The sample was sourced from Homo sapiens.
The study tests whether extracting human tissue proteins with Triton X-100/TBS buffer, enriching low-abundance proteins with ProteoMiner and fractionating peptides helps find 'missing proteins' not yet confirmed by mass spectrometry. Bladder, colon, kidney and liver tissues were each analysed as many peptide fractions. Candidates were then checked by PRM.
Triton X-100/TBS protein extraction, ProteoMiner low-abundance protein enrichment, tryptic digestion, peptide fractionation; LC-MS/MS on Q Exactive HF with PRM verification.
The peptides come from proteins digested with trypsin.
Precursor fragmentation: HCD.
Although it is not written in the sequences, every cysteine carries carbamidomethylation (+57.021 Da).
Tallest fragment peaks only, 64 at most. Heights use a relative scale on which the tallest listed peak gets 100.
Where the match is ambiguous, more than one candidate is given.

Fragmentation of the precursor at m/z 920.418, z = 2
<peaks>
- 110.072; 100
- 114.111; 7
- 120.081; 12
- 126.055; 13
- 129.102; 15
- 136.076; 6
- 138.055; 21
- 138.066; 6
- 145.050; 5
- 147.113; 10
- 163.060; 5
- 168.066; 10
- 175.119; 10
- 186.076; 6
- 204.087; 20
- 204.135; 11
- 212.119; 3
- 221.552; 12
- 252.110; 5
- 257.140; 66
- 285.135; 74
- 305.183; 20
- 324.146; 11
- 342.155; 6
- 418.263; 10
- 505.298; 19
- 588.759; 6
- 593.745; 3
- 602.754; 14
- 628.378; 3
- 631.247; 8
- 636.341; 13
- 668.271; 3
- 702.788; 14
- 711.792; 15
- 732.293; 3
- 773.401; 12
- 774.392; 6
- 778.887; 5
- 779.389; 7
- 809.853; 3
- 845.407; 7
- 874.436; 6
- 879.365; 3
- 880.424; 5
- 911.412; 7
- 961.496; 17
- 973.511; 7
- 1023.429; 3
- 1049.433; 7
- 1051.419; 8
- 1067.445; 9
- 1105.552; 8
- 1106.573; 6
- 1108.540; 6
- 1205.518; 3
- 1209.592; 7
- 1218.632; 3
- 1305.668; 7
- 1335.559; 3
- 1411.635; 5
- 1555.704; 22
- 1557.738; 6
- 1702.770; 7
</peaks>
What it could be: {"HFGSSDTFSTHMSLTGK": "confident"}
PTMs: none | Formula: C79H118N22O27S | Share of listed intensity explained: 69% | Bond coverage: 15 of 16 | From protein: DmX-like protein 1 (DMXL1, Q9Y485) | Residues: 1827-1843 | Species: Homo sapiens | Measured neutral mass: 1838.821 Da
Annotated peaks: H immonium (110.07) | F immonium (120.08) | y1-H2O+ (129.10) | y1+ (147.11) | y2+ (204.14) | a2+ (257.14) | b2+ (285.14) | y3+ (305.18) | b3-H2O+ (324.15) | b3+ (342.16) | y4+ (418.26) | y5+ (505.30) | b11-H2O++ (593.75) | b11++ (602.75) | b6+ (631.25) | y6+ (636.34) | b12++ (668.27) | b13-H2O++ (702.79) | b13++ (711.79) | b7+ (732.29) | y7+ (773.40) | b15-H2O++ (809.85) | y8+ (874.44) | b8+ (879.37) | p-H2O++ (911.41) | b10-H2O+ (1049.43) | b10+ (1067.45) | y10+ (1108.54) | y11+ (1209.59) | b12+ (1335.56) | y13+ (1411.64) | y15+ (1555.70) | y16+ (1702.77)